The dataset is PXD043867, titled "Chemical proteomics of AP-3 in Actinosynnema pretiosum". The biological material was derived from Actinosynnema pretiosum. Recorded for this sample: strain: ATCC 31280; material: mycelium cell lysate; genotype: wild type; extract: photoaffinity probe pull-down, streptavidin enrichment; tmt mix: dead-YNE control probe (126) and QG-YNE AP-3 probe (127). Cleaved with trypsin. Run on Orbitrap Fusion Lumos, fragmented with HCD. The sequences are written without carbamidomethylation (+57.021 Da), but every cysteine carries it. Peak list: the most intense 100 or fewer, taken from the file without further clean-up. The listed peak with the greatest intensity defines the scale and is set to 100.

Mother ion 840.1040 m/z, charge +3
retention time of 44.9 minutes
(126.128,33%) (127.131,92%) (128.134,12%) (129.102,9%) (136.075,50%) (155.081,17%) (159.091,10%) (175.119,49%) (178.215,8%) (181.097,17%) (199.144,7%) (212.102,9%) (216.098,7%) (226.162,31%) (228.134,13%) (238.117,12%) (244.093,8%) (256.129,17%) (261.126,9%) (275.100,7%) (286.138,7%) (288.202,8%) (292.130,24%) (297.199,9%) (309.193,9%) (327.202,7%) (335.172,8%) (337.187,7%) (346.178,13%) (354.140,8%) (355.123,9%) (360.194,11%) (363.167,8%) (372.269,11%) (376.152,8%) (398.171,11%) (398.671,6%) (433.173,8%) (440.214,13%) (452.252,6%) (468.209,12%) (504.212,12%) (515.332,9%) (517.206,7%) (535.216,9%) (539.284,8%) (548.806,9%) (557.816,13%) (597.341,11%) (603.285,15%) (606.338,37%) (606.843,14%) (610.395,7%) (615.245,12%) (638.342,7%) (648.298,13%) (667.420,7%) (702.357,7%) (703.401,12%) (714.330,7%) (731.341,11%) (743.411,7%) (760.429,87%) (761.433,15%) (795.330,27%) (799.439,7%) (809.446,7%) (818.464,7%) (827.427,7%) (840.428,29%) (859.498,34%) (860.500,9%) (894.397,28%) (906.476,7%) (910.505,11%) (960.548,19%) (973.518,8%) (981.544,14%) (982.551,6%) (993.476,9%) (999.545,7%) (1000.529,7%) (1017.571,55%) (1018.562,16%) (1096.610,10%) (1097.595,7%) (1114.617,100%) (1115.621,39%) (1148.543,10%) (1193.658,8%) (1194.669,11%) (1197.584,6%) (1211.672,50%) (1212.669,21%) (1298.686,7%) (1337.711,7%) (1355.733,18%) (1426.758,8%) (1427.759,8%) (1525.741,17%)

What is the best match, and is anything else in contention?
{"YQAGDLM[Oxidation]VVVAGSPPGTVGSTNLIR": 0.99}

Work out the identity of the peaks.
{"136.075": "Imm-Y", "155.081": "internal PG", "175.119": "y1", "199.144": "internal VV", "216.098": "internal TN", "228.134": "internal NL", "238.117": "internal PGT-H2O", "244.093": "internal AGD", "256.129": "internal PGT", "261.126": "internal LM[Oxidation]", "275.100": "b2-NH3", "286.138": "internal GDL", "288.202": "y2", "292.130": "b2", "327.202": "internal VVAG", "335.172": "a3", "346.178": "internal M[Oxidation]VV", "360.194": "internal LM[Oxidation]V", "363.167": "b3", "376.152": "internal DLM[Oxidation]", "433.173": "internal GDLM[Oxidation]", "452.252": "internal PPGTV", "515.332": "y4", "517.206": "b5-H2O", "535.216": "b5", "548.806": "y11-H2O 2+", "557.816": "y11 2+", "597.341": "y12-H2O 2+", "606.338": "y12 2+", "606.843": "y12 2+ isotope", "648.298": "b6", "703.401": "y6", "743.411": "y7-NH3", "760.429": "y7", "761.433": "y7 isotope", "795.330": "b7", "859.498": "y8", "860.500": "y8 isotope", "894.397": "b8", "960.548": "y9", "993.476": "b9", "999.545": "y10-H2O", "1000.529": "y10-NH3", "1017.571": "y10", "1096.610": "y11-H2O", "1097.595": "y11-NH3", "1114.617": "y11", "1115.621": "y11 isotope", "1193.658": "y12-H2O", "1194.669": "y12-NH3", "1211.672": "y12", "1212.669": "y12 isotope", "1298.686": "y13", "1337.711": "y14-H2O", "1355.733": "y14", "1426.758": "y15", "1427.759": "y15 isotope"}

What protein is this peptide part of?
Pyruvate kinase (pyk, A0AA45L495), residues 440 to 464.

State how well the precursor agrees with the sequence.
The deviation from the calculated m/z of 840.1039 is +0.2 ppm.

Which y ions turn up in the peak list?
y1, y2, y4, y6, y7, y8, y9, y10, y11, y12, y13, y14 and y15.